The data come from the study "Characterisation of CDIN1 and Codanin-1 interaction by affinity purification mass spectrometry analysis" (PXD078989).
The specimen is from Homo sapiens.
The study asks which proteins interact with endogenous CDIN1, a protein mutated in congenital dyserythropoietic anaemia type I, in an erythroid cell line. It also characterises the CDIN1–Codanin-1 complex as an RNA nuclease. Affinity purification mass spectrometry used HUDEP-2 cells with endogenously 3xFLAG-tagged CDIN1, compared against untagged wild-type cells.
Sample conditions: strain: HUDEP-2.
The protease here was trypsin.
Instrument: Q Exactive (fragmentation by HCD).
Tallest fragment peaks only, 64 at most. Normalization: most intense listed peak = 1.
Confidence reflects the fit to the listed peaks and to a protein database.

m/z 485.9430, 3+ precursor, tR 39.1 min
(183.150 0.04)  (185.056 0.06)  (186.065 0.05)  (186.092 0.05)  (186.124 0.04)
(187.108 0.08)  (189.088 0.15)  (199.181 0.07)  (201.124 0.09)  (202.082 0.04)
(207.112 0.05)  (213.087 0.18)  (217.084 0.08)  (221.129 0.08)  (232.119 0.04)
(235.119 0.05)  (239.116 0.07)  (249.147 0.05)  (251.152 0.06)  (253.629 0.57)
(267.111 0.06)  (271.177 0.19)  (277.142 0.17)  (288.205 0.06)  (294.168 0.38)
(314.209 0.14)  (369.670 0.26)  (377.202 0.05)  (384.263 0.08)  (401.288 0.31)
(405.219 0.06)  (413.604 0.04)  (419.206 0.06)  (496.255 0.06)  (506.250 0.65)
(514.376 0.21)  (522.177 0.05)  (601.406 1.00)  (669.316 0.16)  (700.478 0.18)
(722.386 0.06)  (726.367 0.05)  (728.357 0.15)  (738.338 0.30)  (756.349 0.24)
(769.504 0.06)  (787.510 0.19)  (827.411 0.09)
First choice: HIGTSALM[+15.9949]DLLLR
Est. probability: 45%
Other candidates: HIGTSAIM[+15.9949]DLLLR, 45%
Measured neutral mass: 1454.807 Da
Assignments, assuming the first:
(183.150 0.04)[?]  (185.056 0.06)[?]  (186.065 0.05)[?]  (186.092 0.05)[?]  (186.124 0.04)[?]
(187.108 0.08)[?]  (189.088 0.15)[?]  (199.181 0.07)[?]  (201.124 0.09)[?]  (202.082 0.04)[?]
(207.112 0.05)[?]  (213.087 0.18)[?]  (217.084 0.08)[?]  (221.129 0.08)[?]  (232.119 0.04)[?]
(235.119 0.05)[?]  (239.116 0.07)[?]  (249.147 0.05)[?]  (251.152 0.06)[b2]  (253.629 0.57)[?]
(267.111 0.06)[?]  (271.177 0.19)[y2-17]  (277.142 0.17)[?]  (288.205 0.06)[y2]  (294.168 0.38)[?]
(314.209 0.14)[?]  (369.670 0.26)[?]  (377.202 0.05)[?]  (384.263 0.08)[y3-17]  (401.288 0.31)[y3]
(405.219 0.06)[?]  (413.604 0.04)[?]  (419.206 0.06)[?]  (496.255 0.06)[b5]  (506.250 0.65)[?]
(514.376 0.21)[y4]  (522.177 0.05)[?]  (601.406 1.00)[?]  (669.316 0.16)[?]  (700.478 0.18)[?]
(722.386 0.06)[?]  (726.367 0.05)[?]  (728.357 0.15)[?]  (738.338 0.30)[?]  (756.349 0.24)[?]
(769.504 0.06)[?]  (787.510 0.19)[?]  (827.411 0.09)[b8]